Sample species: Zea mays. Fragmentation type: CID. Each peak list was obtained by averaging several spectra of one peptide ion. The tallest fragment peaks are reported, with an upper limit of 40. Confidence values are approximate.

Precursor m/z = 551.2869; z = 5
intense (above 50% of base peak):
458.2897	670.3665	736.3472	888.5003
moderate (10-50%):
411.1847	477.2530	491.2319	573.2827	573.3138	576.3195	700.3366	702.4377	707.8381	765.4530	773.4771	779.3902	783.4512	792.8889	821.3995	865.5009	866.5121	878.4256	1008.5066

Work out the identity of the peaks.
y4 = 458.2897; y5 = 573.3138; y6 = 670.3665; y7 = 783.4512; b5 = 477.2530; b6 = 576.3195; b10 = 1008.5066; b11++ = 573.2827; b14++ = 707.8381; b15++ = 736.3472; b15+++ = 491.2319; b16++ = 792.8889; b17++ = 821.3995; b18++ = 878.4256; y7-H2O = 765.4530; internal PDPT = 411.1847

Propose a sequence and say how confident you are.
GGKPHVADFVHGPDGLGNVDLPDPTIK
Reliability: firm, 99%